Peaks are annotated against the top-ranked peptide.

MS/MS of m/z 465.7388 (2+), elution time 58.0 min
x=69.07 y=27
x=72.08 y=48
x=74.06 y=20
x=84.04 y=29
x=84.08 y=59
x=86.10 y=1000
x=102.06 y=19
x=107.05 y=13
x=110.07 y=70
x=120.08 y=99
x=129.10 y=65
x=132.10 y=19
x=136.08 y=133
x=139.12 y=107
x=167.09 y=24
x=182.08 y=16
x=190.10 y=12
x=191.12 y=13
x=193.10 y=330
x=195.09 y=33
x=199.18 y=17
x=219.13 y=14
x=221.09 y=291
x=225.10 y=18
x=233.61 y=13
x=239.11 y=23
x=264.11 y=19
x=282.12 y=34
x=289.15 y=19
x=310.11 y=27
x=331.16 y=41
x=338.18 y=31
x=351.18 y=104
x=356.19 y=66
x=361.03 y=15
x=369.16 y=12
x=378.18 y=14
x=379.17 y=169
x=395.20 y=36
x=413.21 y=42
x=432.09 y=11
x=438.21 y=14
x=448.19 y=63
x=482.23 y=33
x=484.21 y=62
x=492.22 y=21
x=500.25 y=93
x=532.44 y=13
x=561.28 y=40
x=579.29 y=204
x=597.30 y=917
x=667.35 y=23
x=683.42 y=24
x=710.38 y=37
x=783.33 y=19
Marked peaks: 132.10 [y(1) +L], 219.13 [y(2) +S], 356.19 [y(3) +H], 413.21 [y(4) +G], 500.25 [y(5) +S], 597.30 [y(6) +P], 710.38 [y(7) +I], 221.09 [b(2) +GY], 338.18 [y(3)-H2O], 395.20 [y(4)-H2O], 482.23 [y(5)-H2O], 579.29 [y(6)-H2O], 193.10 [a(2)], 167.09 [GH-CO internal], 195.09 [GH internal], 225.10 [HS internal], 264.11 [SGH-H2O internal], 282.12 [SGH internal], 379.17 [PSGH internal], 86.10 [L/I immonium], 110.07 [H immonium], 136.08 [Y immonium]
Potential peptides:
1. GYIPSGHSL, 99%
Theoretical neutral mass: 929.4607 Da; Intensity explained: 77%; From protein: Tensin-1 (TNS1, Q9HBL0); Precursor neutral mass: 929.463 Da; Residues the ladder does not order: G1-Y2

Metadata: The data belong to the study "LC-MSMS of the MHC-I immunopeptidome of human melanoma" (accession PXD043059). Source organism: Homo sapiens. Conditions of this sample: extract: MHC class I immunoprecipitated peptides. The spectra come from peptides that were not subjected to protease digestion. Spectra from orbitrap.